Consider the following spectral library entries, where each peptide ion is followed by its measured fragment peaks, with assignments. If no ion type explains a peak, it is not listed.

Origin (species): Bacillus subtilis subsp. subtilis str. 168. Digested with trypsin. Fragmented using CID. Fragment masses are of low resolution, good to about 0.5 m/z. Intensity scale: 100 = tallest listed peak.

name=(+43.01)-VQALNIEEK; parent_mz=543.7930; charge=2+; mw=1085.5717
#mass;Relative;Annotation
258.14;5;y2-H2O
271.15;25;b2
276.16;10;y2
342.12;59;b3
387.27;10;y3-H2O
405.21;25;y3
455.28;51;b4
463.90;35;y8-H2O(2+)
472.74;71;y8(2+)
518.32;17;y4
534.82;38;parent-H2O(2+)
569.42;3;b5
632.32;94;y5
682.38;41;b6
728.46;4;y6-NH3
745.51;70;y6
798.43;3;y7-H2O
799.51;3;y7-NH3
811.42;25;b7
812.58;2;b7 13C
816.51;100;y7
817.55;4;y7 13C
940.62;12;b8
944.65;21;y8
Est. probability: 0.90